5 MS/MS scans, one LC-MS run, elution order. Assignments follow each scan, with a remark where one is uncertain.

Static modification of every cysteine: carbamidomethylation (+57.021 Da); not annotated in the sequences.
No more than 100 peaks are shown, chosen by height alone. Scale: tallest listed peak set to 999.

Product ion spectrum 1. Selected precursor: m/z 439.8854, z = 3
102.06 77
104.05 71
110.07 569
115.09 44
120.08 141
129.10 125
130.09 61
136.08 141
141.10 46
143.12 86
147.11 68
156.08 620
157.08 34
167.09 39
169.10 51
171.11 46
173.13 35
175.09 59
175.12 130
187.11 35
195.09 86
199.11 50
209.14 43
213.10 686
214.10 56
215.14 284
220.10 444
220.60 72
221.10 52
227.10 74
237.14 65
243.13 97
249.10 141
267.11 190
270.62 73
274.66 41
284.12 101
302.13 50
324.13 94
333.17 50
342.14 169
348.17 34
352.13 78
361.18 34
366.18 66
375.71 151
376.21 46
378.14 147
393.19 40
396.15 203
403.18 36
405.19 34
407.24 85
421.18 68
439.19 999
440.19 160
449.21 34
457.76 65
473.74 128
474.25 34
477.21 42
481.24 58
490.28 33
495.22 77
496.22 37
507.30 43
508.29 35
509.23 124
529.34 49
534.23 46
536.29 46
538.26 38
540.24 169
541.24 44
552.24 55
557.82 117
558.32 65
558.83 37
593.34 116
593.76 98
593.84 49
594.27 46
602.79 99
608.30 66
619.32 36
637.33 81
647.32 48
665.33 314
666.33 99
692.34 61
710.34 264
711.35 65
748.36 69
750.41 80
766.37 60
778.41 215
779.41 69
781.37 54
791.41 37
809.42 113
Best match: LEEHVGLTPEGH
Probability correct: 99%
Alternative assignments: none
Error: -1.3 ppm
Source protein: DUF4164 family protein (F7D13_08660, A0ABX6EI95)
Peak assignments: imm. E at 102.06, imm. H at 110.07, GL-CO internal at 143.12, y1 at 156.08, y1 isotope at 157.08, GL internal at 171.11, y2-H2O at 195.09, TP internal at 199.11, HV-CO internal at 209.14, y2 at 213.10, y2 isotope at 214.10, a2 at 215.14, y4++ at 220.10, y4++ isotope at 220.60, PE internal at 227.10, HV internal at 237.14, b2 at 243.13, EH-H2O internal at 249.10, EH internal at 267.11, y5++ at 270.62, PEG internal at 284.12, y3-H2O at 324.13, b6++ at 333.17, y3 at 342.14, EHV-H2O internal at 348.17, EHV internal at 366.18, EEH-H2O internal at 378.14, EEH internal at 396.15, y4-H2O at 421.18, y9++ at 473.74, a4 at 481.24, EEHV internal at 495.22, EEHV internal isotope at 496.22, b4 at 509.23, y10++ at 538.26, y5 at 540.24, y5 isotope at 541.24, y11++ at 602.79, b5 at 608.30, a6 at 637.33, b6-H2O at 647.32, b6 at 665.33, b6 isotope at 666.33, y7-H2O at 692.34, y7 at 710.34, y7 isotope at 711.35, a7 at 750.41, b7 at 778.41, b7 isotope at 779.41, y8-H2O at 791.41, y8 at 809.42

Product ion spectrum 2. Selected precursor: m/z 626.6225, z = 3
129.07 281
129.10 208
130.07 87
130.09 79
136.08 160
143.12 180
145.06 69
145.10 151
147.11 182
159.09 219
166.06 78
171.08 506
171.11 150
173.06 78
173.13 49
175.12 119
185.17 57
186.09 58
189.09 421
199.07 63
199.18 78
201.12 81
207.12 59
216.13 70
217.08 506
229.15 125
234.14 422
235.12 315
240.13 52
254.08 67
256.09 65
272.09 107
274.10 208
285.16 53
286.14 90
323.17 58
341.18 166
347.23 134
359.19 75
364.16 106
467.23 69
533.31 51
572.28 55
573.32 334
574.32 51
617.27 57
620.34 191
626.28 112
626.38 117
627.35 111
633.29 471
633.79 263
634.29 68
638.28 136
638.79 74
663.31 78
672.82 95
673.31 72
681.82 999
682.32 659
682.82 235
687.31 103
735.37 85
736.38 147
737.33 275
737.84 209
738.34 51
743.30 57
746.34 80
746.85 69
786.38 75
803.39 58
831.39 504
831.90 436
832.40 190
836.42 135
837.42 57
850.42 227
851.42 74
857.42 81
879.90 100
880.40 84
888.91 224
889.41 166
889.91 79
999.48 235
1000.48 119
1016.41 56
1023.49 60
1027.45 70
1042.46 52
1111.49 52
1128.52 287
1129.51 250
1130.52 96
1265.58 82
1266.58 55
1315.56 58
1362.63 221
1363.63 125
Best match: TDGLEPHEYTDSWLSK
Probability correct: 99%
Alternative assignments: none
Error: -1.2 ppm
Source protein: Outer membrane protein assembly factor BamD (bamD, A0A3G8M7Z3)
Peak assignments: y1-H2O at 129.10, y1-NH3 at 130.09, imm. Y at 136.08, GL-CO internal at 143.12, DG-CO internal at 145.06, y1 at 147.11, imm. W at 159.09, GL internal at 171.11, DG internal at 173.06, LS-CO internal at 173.13, a2 at 189.09, b2-H2O at 199.07, LS internal at 201.12, PH-CO internal at 207.12, y2-H2O at 216.13, b2 at 217.08, y2 at 234.14, PH internal at 235.12, b3-H2O at 256.09, b3 at 274.10, DGL internal at 286.14, y3 at 347.23, EPH internal at 364.16, y4 at 533.31, y5 at 620.34, y10++ at 633.29, y10++ isotope at 633.79, y10++ 2nd isotope at 634.29, y11-H2O++ at 672.82, y11-H2O++ isotope at 673.31, y11++ at 681.82, y11++ isotope at 682.32, y11++ 2nd isotope at 682.82, y6 at 735.37, y12-H2O++ at 737.33, y12-H2O++ isotope at 737.84, y12-H2O++ 2nd isotope at 738.34, PHEYTD internal at 743.30, y12++ at 746.34, y12++ isotope at 746.85, y14++ at 831.39, y14++ isotope at 831.90, y14++ 2nd isotope at 832.40, y7 at 836.42, y7 isotope at 837.42, y15-H2O++ at 879.90, y15-H2O++ isotope at 880.40, y15++ at 888.91, y15++ isotope at 889.41, y15++ 2nd isotope at 889.91, y8 at 999.48, y8 isotope at 1000.48, b9 at 1042.46, y9-NH3 at 1111.49, y9 at 1128.52, y10 at 1265.58, y10 isotope at 1266.58, y11 at 1362.63, y11 isotope at 1363.63

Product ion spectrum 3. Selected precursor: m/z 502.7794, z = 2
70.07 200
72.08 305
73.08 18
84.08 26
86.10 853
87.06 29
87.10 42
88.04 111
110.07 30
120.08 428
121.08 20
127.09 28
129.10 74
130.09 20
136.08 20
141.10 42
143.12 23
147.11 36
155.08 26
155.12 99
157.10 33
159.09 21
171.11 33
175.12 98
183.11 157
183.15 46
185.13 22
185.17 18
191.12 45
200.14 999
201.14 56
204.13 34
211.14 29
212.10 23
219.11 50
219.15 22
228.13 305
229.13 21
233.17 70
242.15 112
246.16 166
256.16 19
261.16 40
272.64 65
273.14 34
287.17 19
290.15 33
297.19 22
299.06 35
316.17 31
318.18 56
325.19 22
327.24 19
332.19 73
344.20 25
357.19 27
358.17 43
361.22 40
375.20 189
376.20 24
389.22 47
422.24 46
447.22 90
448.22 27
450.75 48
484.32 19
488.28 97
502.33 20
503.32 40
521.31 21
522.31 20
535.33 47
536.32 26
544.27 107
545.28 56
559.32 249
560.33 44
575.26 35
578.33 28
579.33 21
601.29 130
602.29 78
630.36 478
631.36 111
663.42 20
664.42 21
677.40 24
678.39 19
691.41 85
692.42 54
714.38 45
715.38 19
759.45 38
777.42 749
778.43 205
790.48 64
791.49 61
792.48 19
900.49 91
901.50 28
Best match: NLFAAIEAR
Probability correct: 99%
Alternative assignments: none
Error: -0.8 ppm
Source protein: DNA ligase (ligA, A0ABX6EJU9)
Peak assignments: imm. L/I at 86.10, a1 at 87.06, imm. L/I isotope at 87.10, imm. F at 120.08, imm. F isotope at 121.08, y1 at 175.12, AI internal at 185.13, FA-CO internal at 191.12, a2 at 200.14, a2 isotope at 201.14, FA internal at 219.11, b2 at 228.13, y2-NH3 at 229.13, LF-CO internal at 233.17, y2 at 246.16, AAI internal at 256.16, LF internal at 261.16, FAA internal at 290.15, b3-H2O at 357.19, b3-NH3 at 358.17, b3 at 375.20, b3 isotope at 376.20, y7++ at 389.22, y4 at 488.28, y5 at 559.32, y5 isotope at 560.33, b6 at 630.36, b6 isotope at 631.36, y7 at 777.42, y7 isotope at 778.43

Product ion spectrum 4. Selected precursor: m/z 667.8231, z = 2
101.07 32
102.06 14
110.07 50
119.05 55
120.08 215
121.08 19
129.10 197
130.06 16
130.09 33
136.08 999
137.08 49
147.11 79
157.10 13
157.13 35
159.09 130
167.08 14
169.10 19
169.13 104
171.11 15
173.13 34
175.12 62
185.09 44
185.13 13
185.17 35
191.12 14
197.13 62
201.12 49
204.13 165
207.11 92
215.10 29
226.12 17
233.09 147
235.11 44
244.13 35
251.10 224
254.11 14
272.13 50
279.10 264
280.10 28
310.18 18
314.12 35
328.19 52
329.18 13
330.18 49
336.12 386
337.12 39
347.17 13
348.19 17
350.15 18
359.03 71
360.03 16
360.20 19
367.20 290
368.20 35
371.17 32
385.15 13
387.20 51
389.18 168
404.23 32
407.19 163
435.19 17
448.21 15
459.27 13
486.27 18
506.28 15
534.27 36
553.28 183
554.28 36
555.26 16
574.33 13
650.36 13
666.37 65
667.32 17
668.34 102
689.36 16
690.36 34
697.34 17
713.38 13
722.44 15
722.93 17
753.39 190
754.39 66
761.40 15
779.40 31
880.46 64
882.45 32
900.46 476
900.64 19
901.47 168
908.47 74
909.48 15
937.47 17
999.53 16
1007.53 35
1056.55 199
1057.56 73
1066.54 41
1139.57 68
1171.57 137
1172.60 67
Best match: YDGVFSLWYGK
Probability correct: 60%
Alternative assignments: YDGVFSIWYGK - 35%
Peak assignments (best match): imm. F at 120.08, imm. F isotope at 121.08, y1-H2O at 129.10, y1-NH3 at 130.09, imm. Y at 136.08, imm. Y isotope at 137.08, y1 at 147.11, GV internal at 157.10, imm. W at 159.09, SL-CO internal at 173.13, SL internal at 201.12, y2 at 204.13, FS-CO internal at 207.11, FS internal at 235.11, a2 at 251.10, DGV internal at 272.13, b2 at 279.10, b2 isotope at 280.10, FSL-H2O internal at 330.18, b3 at 336.12, b3 isotope at 337.12, FSL internal at 348.19, WY internal at 350.15, y3 at 367.20, y3 isotope at 368.20, SLW internal at 387.20, a4 at 407.19, b4 at 435.19, FSLW internal at 534.27, y4 at 553.28, y4 isotope at 554.28, y6 at 753.39, y6 isotope at 754.39, y7-H2O at 882.45, y7 at 900.46, y7 isotope at 901.47, y8 at 999.53, y9 at 1056.55, y9 isotope at 1057.56, y10 at 1171.57

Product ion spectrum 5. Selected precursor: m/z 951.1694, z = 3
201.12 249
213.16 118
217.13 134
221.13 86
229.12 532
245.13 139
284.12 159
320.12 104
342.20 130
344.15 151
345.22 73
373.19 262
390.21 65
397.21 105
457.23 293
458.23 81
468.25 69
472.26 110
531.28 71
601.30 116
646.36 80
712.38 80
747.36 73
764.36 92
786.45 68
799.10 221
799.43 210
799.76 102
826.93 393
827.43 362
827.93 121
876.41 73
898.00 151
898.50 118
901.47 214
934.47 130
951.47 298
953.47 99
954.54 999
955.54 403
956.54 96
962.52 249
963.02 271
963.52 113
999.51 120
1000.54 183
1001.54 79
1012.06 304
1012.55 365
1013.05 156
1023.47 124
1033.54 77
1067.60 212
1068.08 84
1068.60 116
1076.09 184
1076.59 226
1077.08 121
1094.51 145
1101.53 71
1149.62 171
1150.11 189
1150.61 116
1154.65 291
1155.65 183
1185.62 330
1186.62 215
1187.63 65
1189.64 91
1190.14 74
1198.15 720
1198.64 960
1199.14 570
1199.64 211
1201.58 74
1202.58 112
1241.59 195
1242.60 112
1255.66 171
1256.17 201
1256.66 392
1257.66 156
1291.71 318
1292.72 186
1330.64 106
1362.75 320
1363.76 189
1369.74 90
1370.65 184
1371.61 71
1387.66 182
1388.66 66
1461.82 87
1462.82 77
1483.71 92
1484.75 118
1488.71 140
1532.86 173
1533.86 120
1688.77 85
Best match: LDLDPFQVEYVAVAHSIPEANALAIR
Probability correct: 98%
Alternative assignments: none
Error: -1.8 ppm
Source protein: Ribonuclease J (EHO51_00600, A0A3G8M2K1)
Peak assignments: a2 at 201.12, PF-CO internal at 217.13, b2 at 229.12, PF internal at 245.13, b3 at 342.20, DLD internal at 344.15, PFQ internal at 373.19, b4 at 457.23, b4 isotope at 458.23, PFQV internal at 472.26, PFQVE internal at 601.30, y12++ at 646.36, y17++ at 898.00, y17++ isotope at 898.50, y9 at 954.54, y9 isotope at 955.54, y9 2nd isotope at 956.54, y18++ at 962.52, y18++ isotope at 963.02, y18++ 2nd isotope at 963.52, y19++ at 1012.06, y19++ isotope at 1012.55, y19++ 2nd isotope at 1013.05, y20++ at 1076.09, y20++ isotope at 1076.59, y21++ at 1149.62, y21++ isotope at 1150.11, y21++ 2nd isotope at 1150.61, y11 at 1154.65, y11 isotope at 1155.65, y22-NH3++ at 1189.64, y22-NH3++ isotope at 1190.14, y22++ at 1198.15, y22++ isotope at 1198.64, y22++ 2nd isotope at 1199.14, y22++ 3rd isotope at 1199.64, b10-H2O at 1202.58, y23++ at 1255.66, y23++ isotope at 1256.17, y12 at 1291.71, y12 isotope at 1292.72, y13 at 1362.75, y13 isotope at 1363.76, y14 at 1461.82, y14 isotope at 1462.82, y15 at 1532.86, y15 isotope at 1533.86

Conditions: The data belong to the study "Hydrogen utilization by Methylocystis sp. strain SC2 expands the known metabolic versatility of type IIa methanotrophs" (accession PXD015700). This one is from Methylocystis hydrogenophila. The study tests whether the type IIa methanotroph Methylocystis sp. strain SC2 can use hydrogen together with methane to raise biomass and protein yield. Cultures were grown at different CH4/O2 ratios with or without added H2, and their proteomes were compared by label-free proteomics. Conditions of this sample: strain: SC2; material: cells. Proteins were subjected to digestion with trypsin. Which instrument? Q Exactive.